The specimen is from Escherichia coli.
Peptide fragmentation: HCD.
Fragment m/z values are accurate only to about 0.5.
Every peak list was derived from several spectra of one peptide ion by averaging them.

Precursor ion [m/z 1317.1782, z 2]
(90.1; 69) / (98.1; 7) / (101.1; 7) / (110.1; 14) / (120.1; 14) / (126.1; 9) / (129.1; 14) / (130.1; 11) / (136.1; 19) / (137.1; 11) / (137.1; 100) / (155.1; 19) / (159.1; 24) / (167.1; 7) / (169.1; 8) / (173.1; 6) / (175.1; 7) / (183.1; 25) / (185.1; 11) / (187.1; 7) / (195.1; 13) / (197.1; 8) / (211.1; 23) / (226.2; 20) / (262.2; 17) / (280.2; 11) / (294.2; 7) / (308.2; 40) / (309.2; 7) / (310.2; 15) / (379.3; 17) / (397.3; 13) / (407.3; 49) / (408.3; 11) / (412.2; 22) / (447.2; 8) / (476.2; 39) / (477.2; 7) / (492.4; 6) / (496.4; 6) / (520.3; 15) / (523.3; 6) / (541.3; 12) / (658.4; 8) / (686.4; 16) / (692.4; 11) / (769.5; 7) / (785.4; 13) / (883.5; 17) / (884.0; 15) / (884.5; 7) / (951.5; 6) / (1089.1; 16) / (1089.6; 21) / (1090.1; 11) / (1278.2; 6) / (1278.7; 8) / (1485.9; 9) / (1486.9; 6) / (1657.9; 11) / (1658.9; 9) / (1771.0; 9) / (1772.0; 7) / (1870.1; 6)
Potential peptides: {"C[+47.9847]VKPPIVIGDISR[+47.9847]PAPITVEWAK[+47.9847]": "60%", "something unlisted": "40%"}
Interpreted peaks: 159.1 is immonium W, 195.1 is y1, 379.3 is b3, 476.2 is b4, 477.2 is b4 iso1, 658.4 is a6, 686.4 is b6, 785.4 is b7